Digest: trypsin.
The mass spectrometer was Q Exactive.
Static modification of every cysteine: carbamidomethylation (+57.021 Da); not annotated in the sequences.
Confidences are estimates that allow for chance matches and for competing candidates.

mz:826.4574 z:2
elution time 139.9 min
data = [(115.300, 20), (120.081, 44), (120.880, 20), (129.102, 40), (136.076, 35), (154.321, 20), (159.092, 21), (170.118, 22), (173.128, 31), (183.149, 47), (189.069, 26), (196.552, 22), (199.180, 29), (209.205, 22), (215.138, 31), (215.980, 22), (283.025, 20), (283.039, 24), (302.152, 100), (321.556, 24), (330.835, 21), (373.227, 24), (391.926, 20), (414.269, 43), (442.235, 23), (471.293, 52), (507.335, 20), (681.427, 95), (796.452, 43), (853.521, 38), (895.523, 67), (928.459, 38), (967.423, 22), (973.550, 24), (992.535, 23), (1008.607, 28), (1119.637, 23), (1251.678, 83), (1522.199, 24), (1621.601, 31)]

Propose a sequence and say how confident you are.
MGLVDQLVDPLGPGLK, confident

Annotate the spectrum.
129.102,y1-H2O+
189.069,b2+
302.152,b3+
414.269,y4+
471.293,y5+
681.427,y7+
796.452,y8+
895.523,y9+
1008.607,y10+
1119.637,y11-NH3+
1251.678,y12+

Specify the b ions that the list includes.
b2 and b3.

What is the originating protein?
Trifunctional enzyme subunit alpha, mitochondrial (HADHA, A0A671Z208), residues 215 to 230.

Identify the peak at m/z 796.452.
The peak at m/z 796.452 is assigned to y8+, which represents the last 8 residues (DPLGPGLK), charge 1+.

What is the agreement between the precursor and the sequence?
The error is -0.7 ppm relative to the theoretical m/z of 826.4580.